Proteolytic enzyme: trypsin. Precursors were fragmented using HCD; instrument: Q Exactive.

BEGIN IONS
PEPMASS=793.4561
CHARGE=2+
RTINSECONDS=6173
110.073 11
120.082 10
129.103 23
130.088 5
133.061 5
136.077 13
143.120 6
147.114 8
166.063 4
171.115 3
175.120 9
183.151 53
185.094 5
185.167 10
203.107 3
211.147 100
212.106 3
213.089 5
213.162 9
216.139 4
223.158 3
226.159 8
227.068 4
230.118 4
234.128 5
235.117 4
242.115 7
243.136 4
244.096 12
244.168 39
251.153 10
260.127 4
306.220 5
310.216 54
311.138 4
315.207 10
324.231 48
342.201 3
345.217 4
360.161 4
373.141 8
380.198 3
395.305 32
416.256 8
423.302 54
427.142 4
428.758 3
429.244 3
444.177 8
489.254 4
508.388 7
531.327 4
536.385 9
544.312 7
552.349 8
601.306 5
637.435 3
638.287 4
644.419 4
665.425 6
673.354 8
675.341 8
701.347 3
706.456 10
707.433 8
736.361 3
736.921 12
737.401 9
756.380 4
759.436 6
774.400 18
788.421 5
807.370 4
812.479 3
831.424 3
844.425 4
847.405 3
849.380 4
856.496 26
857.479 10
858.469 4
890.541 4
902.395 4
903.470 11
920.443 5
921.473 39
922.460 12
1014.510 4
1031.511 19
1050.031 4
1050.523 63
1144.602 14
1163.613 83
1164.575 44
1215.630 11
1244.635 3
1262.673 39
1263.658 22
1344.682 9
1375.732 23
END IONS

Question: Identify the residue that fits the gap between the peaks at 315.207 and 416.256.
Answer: The match is threonine (T): gap 101.049, residue mass 101.048.

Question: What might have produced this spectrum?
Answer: LPLVIEFTEQTAPK (prob. 0.99)

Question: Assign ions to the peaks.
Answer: 147.114 y1+ | 244.168 y2+ | 315.207 y3+ | 416.256 y4+ | 544.312 y5+ | 673.354 y6+ | 774.400 y7+ | 921.473 y8+ | 1050.523 y9+ | 1163.613 y10+ | 1262.673 y11+ | 1375.732 y12+ | 736.921 y13++ | 211.147 b2+ | 324.231 b3+ | 423.302 b4+ | 536.385 b5+ | 665.425 b6+ | 129.103 y1-H2O+ | 130.088 y1-NH3+ | 226.159 y2-H2O+ | 756.380 y7-H2O+ | 903.470 y8-H2O+ | 306.220 b3-H2O+ | 183.151 a2+ | 395.305 a4+ | 508.388 a5+ | 637.435 a6+ | 185.167 int. LV-CO | 212.106 int. QT-H2O | 213.162 int. LV | 230.118 int. QT | 243.136 int. IE | 310.216 int. PLV | 120.082 imm. F